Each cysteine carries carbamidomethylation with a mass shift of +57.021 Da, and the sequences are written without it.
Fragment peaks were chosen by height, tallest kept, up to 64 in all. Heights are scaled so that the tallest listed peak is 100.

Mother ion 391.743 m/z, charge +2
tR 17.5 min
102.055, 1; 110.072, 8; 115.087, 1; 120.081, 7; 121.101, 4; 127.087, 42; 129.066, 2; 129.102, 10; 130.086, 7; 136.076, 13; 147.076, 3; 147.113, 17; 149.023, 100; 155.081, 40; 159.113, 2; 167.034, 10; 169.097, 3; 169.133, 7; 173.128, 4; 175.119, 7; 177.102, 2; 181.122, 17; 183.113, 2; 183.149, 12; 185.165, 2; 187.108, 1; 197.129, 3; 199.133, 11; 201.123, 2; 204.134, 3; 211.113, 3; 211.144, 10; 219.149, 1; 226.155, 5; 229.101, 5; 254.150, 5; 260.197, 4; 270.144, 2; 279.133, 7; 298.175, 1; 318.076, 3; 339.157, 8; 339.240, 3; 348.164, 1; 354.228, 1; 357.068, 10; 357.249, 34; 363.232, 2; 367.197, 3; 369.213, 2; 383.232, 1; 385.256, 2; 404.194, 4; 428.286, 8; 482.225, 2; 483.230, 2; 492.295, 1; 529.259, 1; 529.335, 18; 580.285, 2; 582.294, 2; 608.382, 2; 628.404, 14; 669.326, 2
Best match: GPVTAPLK [almost certain, 99%]
Modifications: none
Protein: Uncharacterized protein (CHLRE_12g486700v5, A0A2K3D2E6)
Protein positions: 15-22
Observed mass: 781.471 Da
Order not shown by the fragments: none
Marked peaks:
102.055, 1 = n/a; 110.072, 8 = n/a; 115.087, 1 = n/a; 120.081, 7 = n/a; 121.101, 4 = n/a; 127.087, 42 = a2; 129.066, 2 = n/a; 129.102, 10 = y1-H2O; 130.086, 7 = y1-NH3; 136.076, 13 = n/a; 147.076, 3 = n/a; 147.113, 17 = y1; 149.023, 100 = n/a; 155.081, 40 = b2; 159.113, 2 = n/a; 167.034, 10 = n/a; 169.097, 3 = n/a; 169.133, 7 = n/a; 173.128, 4 = n/a; 175.119, 7 = n/a; 177.102, 2 = n/a; 181.122, 17 = n/a; 183.113, 2 = n/a; 183.149, 12 = n/a; 185.165, 2 = n/a; 187.108, 1 = n/a; 197.129, 3 = n/a; 199.133, 11 = n/a; 201.123, 2 = n/a; 204.134, 3 = n/a; 211.113, 3 = n/a; 211.144, 10 = n/a; 219.149, 1 = n/a; 226.155, 5 = a3; 229.101, 5 = n/a; 254.150, 5 = b3; 260.197, 4 = y2; 270.144, 2 = internal-TAP; 279.133, 7 = n/a; 298.175, 1 = internal-PVT; 318.076, 3 = n/a; 339.157, 8 = n/a; 339.240, 3 = y3-H2O; 348.164, 1 = n/a; 354.228, 1 = y7-H2O++; 357.068, 10 = n/a; 357.249, 34 = y3; 363.232, 2 = y7++; 367.197, 3 = n/a; 369.213, 2 = internal-PVTA; 383.232, 1 = precursor-NH3++; 385.256, 2 = n/a; 404.194, 4 = n/a; 428.286, 8 = y4; 482.225, 2 = n/a; 483.230, 2 = n/a; 492.295, 1 = n/a; 529.259, 1 = n/a; 529.335, 18 = y5; 580.285, 2 = n/a; 582.294, 2 = n/a; 608.382, 2 = n/a; 628.404, 14 = y6; 669.326, 2 = n/a

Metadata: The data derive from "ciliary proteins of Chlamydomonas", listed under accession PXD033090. The analysed material came from Chlamydomonas reinhardtii. The sample: strain: 21gr (CC-1690, mt+); genotype: wild type; material: cilia. Enzyme: trypsin. Instrument: Q Exactive HF; fragmentation: HCD.